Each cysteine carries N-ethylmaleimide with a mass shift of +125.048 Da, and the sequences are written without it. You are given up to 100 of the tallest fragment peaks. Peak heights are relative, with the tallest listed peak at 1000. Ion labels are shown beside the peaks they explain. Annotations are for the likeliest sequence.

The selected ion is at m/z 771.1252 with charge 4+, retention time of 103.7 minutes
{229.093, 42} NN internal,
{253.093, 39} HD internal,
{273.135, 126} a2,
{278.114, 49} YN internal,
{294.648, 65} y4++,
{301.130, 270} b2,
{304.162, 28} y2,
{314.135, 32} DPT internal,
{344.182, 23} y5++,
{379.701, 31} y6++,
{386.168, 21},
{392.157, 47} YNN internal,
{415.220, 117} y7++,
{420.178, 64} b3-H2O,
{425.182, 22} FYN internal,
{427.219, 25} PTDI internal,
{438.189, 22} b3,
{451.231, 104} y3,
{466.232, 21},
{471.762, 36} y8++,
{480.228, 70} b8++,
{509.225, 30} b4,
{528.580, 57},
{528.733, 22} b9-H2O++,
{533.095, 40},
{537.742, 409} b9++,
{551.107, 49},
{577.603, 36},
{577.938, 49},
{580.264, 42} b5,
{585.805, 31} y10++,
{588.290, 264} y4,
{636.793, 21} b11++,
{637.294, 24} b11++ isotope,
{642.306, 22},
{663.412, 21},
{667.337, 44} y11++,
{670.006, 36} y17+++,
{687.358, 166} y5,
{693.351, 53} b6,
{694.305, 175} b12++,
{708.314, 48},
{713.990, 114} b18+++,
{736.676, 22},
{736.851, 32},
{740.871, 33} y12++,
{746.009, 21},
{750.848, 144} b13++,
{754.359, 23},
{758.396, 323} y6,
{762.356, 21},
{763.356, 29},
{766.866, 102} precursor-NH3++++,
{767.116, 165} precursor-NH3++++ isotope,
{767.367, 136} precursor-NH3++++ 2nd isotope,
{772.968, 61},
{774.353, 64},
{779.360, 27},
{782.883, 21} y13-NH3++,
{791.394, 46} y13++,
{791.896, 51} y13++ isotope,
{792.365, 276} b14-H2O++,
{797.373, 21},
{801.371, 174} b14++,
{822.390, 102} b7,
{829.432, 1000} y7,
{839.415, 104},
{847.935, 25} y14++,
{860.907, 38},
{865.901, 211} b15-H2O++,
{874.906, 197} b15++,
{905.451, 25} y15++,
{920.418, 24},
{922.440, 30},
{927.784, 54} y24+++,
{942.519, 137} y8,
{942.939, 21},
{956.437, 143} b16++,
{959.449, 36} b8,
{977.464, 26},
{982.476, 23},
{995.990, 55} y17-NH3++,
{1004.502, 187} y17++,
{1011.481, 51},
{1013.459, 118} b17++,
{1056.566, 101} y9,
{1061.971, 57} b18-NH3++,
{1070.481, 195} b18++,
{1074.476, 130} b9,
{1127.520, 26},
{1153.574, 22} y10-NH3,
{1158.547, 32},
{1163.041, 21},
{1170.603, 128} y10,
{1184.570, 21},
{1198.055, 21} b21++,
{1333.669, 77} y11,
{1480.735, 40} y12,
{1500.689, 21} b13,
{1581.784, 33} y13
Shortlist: {"HYHAAIEHDPTDITFYNNIAAVHFER": "firm"}
Modified residues: none
Calculated mass: 3080.4529 Da
Precursor error: +6.1 ppm
Explained intensity: 87%
Backbone bonds with an ion: 22 of 25
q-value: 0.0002
Species: Drosophila melanogaster
Precursor neutral mass: 3080.472 Da
Residues whose order the peaks leave open: H1-Y2, P10-T11, E25-R26

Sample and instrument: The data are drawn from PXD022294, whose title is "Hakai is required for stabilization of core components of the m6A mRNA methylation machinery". Source species: Drosophila melanogaster. Conditions of this sample: strain: S2R+; material: cells; silac mix: Hakai knockdown (heavy) vs lacZ control knockdown (light), forward. Enzyme: trypsin. The fragmentation method was HCD, and the measurements were made on Q Exactive Plus.